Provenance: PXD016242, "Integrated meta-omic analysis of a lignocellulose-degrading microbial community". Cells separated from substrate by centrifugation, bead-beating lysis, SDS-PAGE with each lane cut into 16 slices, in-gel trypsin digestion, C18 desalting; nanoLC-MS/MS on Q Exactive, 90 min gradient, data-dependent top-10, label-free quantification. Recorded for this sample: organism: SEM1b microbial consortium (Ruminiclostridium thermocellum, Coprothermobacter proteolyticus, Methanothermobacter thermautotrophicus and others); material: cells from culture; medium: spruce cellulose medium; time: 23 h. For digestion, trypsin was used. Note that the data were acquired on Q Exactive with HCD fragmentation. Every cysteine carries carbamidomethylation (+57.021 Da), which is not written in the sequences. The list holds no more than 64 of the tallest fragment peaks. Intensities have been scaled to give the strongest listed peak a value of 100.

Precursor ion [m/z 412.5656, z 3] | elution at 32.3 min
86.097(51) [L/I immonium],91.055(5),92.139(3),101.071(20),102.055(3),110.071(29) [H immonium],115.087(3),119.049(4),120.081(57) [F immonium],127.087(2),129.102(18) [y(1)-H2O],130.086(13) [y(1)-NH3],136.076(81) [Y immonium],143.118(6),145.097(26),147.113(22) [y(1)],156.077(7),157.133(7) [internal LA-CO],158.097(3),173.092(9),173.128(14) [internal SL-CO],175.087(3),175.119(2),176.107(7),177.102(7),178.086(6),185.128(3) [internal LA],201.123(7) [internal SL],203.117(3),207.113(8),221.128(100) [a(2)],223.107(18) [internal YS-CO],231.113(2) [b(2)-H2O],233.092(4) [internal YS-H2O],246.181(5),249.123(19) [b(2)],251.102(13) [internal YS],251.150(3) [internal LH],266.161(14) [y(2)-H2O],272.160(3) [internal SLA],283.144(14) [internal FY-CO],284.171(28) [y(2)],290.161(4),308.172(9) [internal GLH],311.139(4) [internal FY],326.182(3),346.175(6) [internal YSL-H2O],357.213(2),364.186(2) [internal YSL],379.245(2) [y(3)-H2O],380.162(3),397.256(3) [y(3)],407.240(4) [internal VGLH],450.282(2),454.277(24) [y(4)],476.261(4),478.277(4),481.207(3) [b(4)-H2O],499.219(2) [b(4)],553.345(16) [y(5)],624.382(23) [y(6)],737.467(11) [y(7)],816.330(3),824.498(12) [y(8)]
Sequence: TFYSLAVGLHK (99%)
Precursor error: +3.2 ppm
Matched intensity: 80%
Backbone bonds with an ion: 9 of 10
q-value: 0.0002
Taxon: Acetivibrio thermocellus
Precursor neutral mass: 1234.675 Da